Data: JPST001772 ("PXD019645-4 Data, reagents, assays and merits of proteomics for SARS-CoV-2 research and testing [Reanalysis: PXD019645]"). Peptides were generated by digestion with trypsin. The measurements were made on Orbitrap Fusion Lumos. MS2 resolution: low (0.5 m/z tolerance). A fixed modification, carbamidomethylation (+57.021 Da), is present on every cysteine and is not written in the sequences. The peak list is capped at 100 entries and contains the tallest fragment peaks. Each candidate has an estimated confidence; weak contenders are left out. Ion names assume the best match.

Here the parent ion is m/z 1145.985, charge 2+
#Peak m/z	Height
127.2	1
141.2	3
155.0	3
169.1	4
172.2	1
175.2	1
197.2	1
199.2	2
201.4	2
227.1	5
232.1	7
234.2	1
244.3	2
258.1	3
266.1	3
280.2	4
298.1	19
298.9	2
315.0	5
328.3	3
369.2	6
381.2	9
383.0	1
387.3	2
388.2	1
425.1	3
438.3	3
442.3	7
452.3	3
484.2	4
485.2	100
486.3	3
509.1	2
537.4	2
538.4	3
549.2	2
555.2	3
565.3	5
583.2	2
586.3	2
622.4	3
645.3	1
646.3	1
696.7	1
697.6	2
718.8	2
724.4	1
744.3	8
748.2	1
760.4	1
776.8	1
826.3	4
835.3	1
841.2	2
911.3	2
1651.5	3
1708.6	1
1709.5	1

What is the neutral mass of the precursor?
With 1.00728 as the proton mass, (m/z − 1.00728) × 2 = 2289.955 Da.

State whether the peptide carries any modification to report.
No.

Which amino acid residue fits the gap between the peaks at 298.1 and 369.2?
The residue matching the gap of 71.1 is alanine (A), residue mass 71.0.

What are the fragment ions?
232.1 -> y(2); 485.2 -> y(5); 744.3 -> y(8); 826.3 -> y(15)++; 169.1 -> b(2); 298.1 -> b(3); 369.2 -> b(4); 280.2 -> b(3)-H2O; 452.3 -> b(5)-H2O; 565.3 -> b(6)-H2O; 622.4 -> b(7)-H2O; 141.2 -> a(2); 442.3 -> a(5); 555.2 -> a(6); 486.3 -> y(5) isotope

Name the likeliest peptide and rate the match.
APEATLGPCWGCSCGSDPGVGR, firm, 99%

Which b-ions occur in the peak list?
b2, b3 and b4.

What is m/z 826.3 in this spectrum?
Ion y(15)++ is the peak at m/z 826.3: the last 15 residues (PCWGCSCGSDPGVGR), charge 2+.

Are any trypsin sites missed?
Count: 0.

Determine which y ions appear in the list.
y2, y5, y8 and y15.